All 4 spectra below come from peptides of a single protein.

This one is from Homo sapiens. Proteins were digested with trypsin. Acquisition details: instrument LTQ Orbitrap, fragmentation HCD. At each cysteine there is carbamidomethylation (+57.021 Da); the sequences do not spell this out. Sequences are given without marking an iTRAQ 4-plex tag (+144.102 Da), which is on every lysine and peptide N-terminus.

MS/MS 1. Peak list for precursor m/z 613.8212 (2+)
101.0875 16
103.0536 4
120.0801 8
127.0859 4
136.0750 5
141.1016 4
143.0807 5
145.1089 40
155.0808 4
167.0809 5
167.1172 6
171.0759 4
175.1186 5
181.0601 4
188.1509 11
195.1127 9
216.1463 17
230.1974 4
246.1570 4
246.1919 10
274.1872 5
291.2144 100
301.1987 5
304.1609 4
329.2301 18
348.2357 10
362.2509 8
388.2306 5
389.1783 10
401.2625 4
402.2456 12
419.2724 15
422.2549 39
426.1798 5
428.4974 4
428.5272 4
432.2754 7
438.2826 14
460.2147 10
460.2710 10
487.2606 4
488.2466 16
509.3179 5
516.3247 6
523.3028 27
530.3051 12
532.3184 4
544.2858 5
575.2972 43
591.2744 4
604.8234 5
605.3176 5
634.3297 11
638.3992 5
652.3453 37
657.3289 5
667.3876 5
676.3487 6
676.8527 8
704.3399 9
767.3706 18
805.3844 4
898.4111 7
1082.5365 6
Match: ALMDETMK
Est. probability: 0.99
Competing matches: none close
Fragment matches: 145.11 is tag ion, 188.15 is a1, 216.15 is b1, 274.19 is y1-17, 291.21 is y1, 329.23 is b2, 422.25 is y2, 432.28 is a3, 460.27 is b3, 523.30 is y3, 575.30 is b4, 634.33 is y4-18, 652.35 is y4, 676.35 is a5, 704.34 is b5, 767.37 is y5, 805.38 is b6, 898.41 is y6

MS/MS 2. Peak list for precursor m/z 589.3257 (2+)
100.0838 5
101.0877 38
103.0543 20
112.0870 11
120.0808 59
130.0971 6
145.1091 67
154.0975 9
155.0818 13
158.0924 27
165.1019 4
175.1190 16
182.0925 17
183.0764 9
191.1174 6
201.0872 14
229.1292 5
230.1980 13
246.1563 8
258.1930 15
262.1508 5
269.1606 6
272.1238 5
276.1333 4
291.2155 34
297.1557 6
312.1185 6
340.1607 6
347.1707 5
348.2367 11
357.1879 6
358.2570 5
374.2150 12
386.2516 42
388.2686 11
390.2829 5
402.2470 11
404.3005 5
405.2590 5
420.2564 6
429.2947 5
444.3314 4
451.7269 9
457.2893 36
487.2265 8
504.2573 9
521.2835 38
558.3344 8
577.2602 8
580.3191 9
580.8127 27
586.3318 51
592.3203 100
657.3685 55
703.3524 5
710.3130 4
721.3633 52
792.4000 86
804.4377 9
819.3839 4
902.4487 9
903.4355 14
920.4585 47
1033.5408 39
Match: LQAEAFQAR
Est. probability: 0.99
Competing matches: none close
Fragment matches: 112.09 is imm(R-17), 120.08 is imm(F), 145.11 is tag ion, 158.09 is y1-17, 175.12 is y1, 183.08 is int. AE-18, 201.09 is int. AE, 229.13 is y2-17, 230.20 is a1, 246.16 is y2, 258.19 is b1, 272.12 is int. AEA, 276.13 is int. FQ, 347.17 is int. AFQ, 357.19 is y3-17, 358.26 is a2, 374.22 is y3, 386.25 is b2, 429.29 is a3, 451.73 is y8-18^2+, 457.29 is b3, 504.26 is y4-17, 521.28 is y4, 558.33 is a4, 580.32 is precursor-18^2+, 580.81 is precursor-17^2+, 586.33 is b4, 592.32 is y5, 657.37 is b5, 703.35 is y6-18, 721.36 is y6, 792.40 is y7, 804.44 is b6, 902.45 is y8-18, 903.44 is y8-17, 920.46 is y8

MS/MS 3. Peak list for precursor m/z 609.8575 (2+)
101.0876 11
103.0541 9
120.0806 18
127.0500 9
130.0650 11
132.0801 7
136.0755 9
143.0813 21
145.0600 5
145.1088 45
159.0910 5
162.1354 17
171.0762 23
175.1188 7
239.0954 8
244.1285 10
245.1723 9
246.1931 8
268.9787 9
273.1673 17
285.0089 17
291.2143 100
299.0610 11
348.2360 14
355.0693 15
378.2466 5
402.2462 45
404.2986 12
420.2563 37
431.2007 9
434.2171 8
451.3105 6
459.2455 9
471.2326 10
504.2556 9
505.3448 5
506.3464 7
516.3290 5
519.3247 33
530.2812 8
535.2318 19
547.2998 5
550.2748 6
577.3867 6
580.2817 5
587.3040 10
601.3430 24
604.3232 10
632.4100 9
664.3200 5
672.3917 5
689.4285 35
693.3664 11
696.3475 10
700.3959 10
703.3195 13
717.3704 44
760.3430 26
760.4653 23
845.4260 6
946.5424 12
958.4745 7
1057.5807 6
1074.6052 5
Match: QWAGLVEK
Est. probability: 0.99
Competing matches: none close
Fragment matches: 145.11 is tag ion, 159.09 is imm(W), 245.17 is a1, 273.17 is b1, 291.21 is y1, 402.25 is y2-18, 420.26 is y2, 459.25 is b2, 519.32 is y3, 530.28 is b3, 587.30 is b4, 601.34 is precursor-17^2+, 632.41 is y4, 689.43 is y5, 760.47 is y6, 946.54 is y7

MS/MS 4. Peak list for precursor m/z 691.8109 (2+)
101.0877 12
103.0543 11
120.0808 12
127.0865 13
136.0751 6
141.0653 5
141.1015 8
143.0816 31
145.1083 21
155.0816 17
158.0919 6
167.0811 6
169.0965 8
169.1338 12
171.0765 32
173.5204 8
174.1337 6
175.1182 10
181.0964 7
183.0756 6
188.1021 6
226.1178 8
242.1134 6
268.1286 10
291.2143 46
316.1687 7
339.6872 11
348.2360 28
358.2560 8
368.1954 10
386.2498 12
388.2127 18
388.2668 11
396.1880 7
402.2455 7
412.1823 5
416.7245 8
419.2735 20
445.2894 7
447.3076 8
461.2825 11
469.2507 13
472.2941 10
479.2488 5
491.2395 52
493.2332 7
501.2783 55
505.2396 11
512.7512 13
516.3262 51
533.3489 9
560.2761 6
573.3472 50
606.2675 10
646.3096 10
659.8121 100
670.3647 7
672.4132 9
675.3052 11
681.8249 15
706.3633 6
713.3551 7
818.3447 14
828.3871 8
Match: LGADM[Oxidation]EDVCGR
Est. probability: 0.99
Competing matches: none close
Fragment matches: 145.11 is tag ion, 158.09 is y1-17, 175.12 is y1, 358.26 is a3, 386.25 is b3, 491.24 is y4, 501.28 is b4, 606.27 is y5, 659.81 is precursor-64^2+, 713.36 is b6-64, 818.34 is y7-64, 828.39 is b7-64

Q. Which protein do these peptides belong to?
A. Apolipoprotein E (APOE, P02649).

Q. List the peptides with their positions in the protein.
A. ALMDETMK (80-87), LGADMEDVCGR (122-132), LQAEAFQAR (270-278), QWAGLVEK (293-300).

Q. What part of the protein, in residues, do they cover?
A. The protein has 317 residues and they cover 36 of them (11%).